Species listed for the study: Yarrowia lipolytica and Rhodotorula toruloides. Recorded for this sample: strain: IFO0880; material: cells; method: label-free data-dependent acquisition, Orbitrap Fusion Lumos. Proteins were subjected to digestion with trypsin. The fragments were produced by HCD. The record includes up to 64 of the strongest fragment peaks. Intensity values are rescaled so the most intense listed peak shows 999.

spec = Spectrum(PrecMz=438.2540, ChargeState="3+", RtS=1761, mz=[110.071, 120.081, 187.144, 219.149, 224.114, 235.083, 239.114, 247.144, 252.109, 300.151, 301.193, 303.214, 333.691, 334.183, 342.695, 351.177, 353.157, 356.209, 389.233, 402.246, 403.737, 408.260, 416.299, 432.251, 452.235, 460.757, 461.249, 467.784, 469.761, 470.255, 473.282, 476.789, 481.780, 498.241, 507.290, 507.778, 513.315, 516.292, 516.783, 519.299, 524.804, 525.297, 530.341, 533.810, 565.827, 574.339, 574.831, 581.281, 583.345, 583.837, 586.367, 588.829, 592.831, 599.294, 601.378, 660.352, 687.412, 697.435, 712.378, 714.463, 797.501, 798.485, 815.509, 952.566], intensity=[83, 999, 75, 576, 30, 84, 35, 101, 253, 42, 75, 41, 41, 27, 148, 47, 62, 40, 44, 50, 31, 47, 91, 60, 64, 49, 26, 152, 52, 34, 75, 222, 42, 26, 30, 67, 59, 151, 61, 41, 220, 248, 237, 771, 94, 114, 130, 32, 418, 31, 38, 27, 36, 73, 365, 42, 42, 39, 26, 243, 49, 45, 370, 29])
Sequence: FVNHTLANLRK 99%
Modified residues: none
Elemental formula: C59H97N19O15
Error: -0.7 ppm
Matched intensity: 80%
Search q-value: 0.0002
Residues the ladder does not order: R10-K11
Assignments: imm(F) (120.081), y9++ (533.810), a2 (219.149), y10++ (583.345), y7 (815.509), y5 (601.378), internal NH (252.109), y9-NH3++ (525.297), y6 (714.463), y4 (530.341), y8++ (476.789), y9-H2O++ (524.804), y8-H2O++ (467.784), y10-H2O++ (574.339), b2 (247.144), y3 (416.299), imm(H) (110.071), y5++ (301.193), b5 (599.294), internal NHT (353.157), parent-H2O+++ (432.251), y4-NH3 (513.315), y7-H2O (797.501), y7++ (408.260), internal VNH (351.177), y7-NH3 (798.485), y10+++ (389.233), b5++ (300.151), y2 (303.214), y9+++ (356.209), y6-NH3 (697.435), internal HT (239.114), a4 (470.255), b5-H2O (581.281), internal NH-CO (224.114), y8 (952.566), b6 (712.378), b4 (498.241)